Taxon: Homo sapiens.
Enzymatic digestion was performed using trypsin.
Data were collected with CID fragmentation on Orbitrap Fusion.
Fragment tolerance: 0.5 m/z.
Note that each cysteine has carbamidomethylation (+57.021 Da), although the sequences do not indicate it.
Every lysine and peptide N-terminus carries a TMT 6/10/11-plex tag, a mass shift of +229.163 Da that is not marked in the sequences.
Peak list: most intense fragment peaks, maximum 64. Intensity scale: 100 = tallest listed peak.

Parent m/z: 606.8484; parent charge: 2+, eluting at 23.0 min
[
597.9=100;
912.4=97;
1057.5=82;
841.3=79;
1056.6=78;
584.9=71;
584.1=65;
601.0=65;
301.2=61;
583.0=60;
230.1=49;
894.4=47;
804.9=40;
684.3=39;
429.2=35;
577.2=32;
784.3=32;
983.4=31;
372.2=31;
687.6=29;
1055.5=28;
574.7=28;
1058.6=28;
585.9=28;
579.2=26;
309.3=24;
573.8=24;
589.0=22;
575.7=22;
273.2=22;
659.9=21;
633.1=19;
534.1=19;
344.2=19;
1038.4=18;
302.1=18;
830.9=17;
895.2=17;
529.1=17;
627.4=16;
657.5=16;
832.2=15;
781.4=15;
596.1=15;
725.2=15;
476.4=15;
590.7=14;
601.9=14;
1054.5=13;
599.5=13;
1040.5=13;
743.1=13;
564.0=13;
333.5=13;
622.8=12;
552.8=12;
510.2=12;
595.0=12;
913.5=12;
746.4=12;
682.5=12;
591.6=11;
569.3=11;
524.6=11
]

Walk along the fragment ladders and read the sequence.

Since the precursor at m/z 606.8484 has charge 2+, its neutral mass is 1211.682 Da.

y fragments, read from the C-terminus, starting with one water and one proton (19.018):
y 529.1: +510.1 = a gap of unknown composition
y 784.3: +255.2 = a gap (could be R + V, in either order)
y 841.3: +57.0 = G
y 912.4: +71.1 = A
Delta mass, final y ion to intact peptide (MH+): 300.3 = A with the terminal +229.16

With a proton (1.007) as the starting point, the b ladder from the N-terminus reads:
b1 301.2: +300.2 = A with the terminal +229.16
b2 372.2: +71.0 = A
b3 429.2: +57.0 = G
b5 627.4: +198.2 = a gap (could be P + T, or V + V, in either order)
b6 684.3: +56.9 = G
b7 781.4: +97.1 = P
b8 894.4: +113.0 = L/I
b10 1038.4: +144.0 = a gap (could be G + S, in either order)
Between the last b ion and the whole peptide (MH+ - H2O): 156.3 = R

So far the sequence reads AAG{198.2}GPL{144.0}R, with masses in place of the unread parts. L is written for L/I.

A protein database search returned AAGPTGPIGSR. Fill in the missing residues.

198.2: PT, 198.100 by calculation
144.0: GS, 144.053 by calculation
Whole peptide: calculated 1211.683 Da, measured 1211.682.

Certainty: 99%
Explained peaks:
a1	273.2
b1	301.2
a2	344.2
b2	372.2
b3	429.2
y5	529.1
precursor-H2O++	597.9
b5	627.4
b6	684.3
b7	781.4
y8	784.3
y9	841.3
b8	894.4
b8 M+1	895.2
y10	912.4
y10 M+1	913.5
b10	1038.4